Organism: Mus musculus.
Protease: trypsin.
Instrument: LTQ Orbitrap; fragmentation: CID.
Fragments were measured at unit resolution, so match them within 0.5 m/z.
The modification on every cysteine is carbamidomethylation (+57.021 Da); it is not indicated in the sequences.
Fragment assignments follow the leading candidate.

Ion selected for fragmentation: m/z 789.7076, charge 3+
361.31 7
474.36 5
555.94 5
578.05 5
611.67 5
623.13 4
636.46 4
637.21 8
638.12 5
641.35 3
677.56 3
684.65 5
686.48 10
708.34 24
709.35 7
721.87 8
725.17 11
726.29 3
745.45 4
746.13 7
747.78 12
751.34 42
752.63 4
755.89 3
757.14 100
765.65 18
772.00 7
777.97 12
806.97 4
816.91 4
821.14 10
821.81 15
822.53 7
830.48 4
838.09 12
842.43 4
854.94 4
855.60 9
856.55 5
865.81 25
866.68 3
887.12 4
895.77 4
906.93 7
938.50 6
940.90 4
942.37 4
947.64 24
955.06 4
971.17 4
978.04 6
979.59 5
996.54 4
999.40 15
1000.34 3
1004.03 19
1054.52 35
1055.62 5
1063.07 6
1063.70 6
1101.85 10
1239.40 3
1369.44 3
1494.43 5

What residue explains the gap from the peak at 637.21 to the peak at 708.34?
A difference of 71.13 is observed; it matches alanine (A), residue mass 71.04.

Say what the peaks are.
361.31 is y3, 474.36 is y4, 578.05 is b5, 637.21 is y5, 684.65 is b12^2+, 686.48 is y12^2+, 708.34 is y6, 709.35 is y6 iso1, 721.87 is y13^2+, 725.17 is b6, 726.29 is b6 iso1, 747.78 is b14-H2O^2+, 757.14 is precursor-H3PO4^3+, 765.65 is y14^2+, 816.91 is b16-H3PO4^2+, 830.48 is b15^2+, 838.09 is b7, 855.60 is y7, 856.55 is y7 iso1, 865.81 is b16^2+, 942.37 is y8, 947.64 is b17^2+, 955.06 is b18-H3PO4^2+, 979.59 is y18^2+, 999.40 is y9, 1000.34 is y9 iso1, 1004.03 is b18^2+, 1054.52 is b19^2+, 1063.07 is y19^2+, 1101.85 is b20-H2O^2+, 1239.40 is b11

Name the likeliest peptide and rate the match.
(+42.01)-AES(+79.97)PAFLSAKDEGSFAYLTIK [very high, 99%]

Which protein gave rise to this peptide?
Damage-control phosphatase ARMT1 (Armt1, A6H630), residues 2 to 22.

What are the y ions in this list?
y3, y4, y5, y6, y7, y8, y9, y12, y13, y14, y18 and y19.

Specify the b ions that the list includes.
b5, b6, b7, b11, b12, b15, b16, b17, b18 and b19.